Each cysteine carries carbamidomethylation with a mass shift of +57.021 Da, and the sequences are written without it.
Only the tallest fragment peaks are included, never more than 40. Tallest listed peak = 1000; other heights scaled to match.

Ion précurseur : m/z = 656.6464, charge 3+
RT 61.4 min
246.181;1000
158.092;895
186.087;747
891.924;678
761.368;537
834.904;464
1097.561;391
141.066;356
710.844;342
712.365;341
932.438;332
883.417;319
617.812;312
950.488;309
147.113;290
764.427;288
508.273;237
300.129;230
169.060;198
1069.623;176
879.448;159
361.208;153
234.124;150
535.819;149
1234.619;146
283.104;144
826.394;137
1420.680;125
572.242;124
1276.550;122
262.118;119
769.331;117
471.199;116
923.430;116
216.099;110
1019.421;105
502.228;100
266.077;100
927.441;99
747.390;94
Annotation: y1 = 147.11; y2 = 246.18; y3 = 361.21; y4 = 508.27; y6 = 764.43; y7 = 879.45; y8 = 950.49; y9 = 1097.56; y10 = 1234.62; y10++ = 617.81; y12 = 1420.68; y12++ = 710.84; y13++ = 761.37; y14++ = 834.90; y15++ = 891.92; y16++ = 927.44; b2 = 186.09; b3 = 300.13; y14-NH3++ = 826.39; y15-NH3++ = 883.42; b2-NH3 = 169.06; b3-NH3 = 283.10; a2 = 158.09; NF-CO internal = 234.12; NF internal = 262.12; GEHF internal = 471.20
Candidates, best first:
* NANFTGEHFADQKFDVK [0.99]
Modifications: none | Chemical formula: C88H126N24O28 | Theoretical neutral mass: 1966.9173 Da | Precursor mass error: +0.0 ppm | Explained intensity: 79% | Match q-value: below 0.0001 | Protein match: Quinol oxidase subunit 2 (BATR1942_17005, A0ABM5M2A7) | Protein positions: 208-224

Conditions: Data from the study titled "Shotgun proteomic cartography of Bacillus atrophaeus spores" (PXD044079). Organism of origin: Bacillus atrophaeus ATCC 9372. Recorded for this sample: strain: ATCC 9372; material: spores; extract: SDS-PAGE single band, trypsin digest. Digestion was done with trypsin. Tandem mass spectra were obtained on Q Exactive HF.